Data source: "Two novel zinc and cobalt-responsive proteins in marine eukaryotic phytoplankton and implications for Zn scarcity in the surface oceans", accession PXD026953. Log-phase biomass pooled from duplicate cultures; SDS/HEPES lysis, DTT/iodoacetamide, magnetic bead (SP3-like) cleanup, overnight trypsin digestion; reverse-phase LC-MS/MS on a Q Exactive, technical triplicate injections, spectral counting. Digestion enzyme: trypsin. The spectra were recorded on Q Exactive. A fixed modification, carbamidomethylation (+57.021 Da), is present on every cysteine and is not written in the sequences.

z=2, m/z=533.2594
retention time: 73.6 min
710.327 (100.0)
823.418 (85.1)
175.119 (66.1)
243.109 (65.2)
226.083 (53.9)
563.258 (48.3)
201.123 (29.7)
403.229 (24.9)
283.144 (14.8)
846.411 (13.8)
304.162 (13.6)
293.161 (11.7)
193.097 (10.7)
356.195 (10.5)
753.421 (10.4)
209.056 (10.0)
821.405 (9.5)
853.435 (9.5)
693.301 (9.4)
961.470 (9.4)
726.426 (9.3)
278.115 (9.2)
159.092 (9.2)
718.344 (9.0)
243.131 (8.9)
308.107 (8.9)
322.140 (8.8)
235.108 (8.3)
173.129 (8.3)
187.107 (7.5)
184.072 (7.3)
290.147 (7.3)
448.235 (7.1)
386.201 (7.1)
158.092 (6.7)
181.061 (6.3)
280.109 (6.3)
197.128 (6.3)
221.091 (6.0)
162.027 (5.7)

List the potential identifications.
NQLFCLDR [confident, 99%]

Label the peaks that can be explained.
175.119 y1
290.147 y2
403.229 y3
563.258 y4
710.327 y5
823.418 y6
243.109 b2
356.195 b3
158.092 y1-NH3
386.201 y3-NH3
693.301 y5-NH3
226.083 b2-NH3
308.107 int. FC

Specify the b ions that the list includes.
b2 and b3.

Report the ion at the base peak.
That peak, m/z 710.327, is y5: the last 5 residues (FCLDR), charge 1+.

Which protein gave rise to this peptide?
Coatomer subunit alpha (COP1, B8C5Y5, Thalassiosira pseudonana), residues 602 to 609.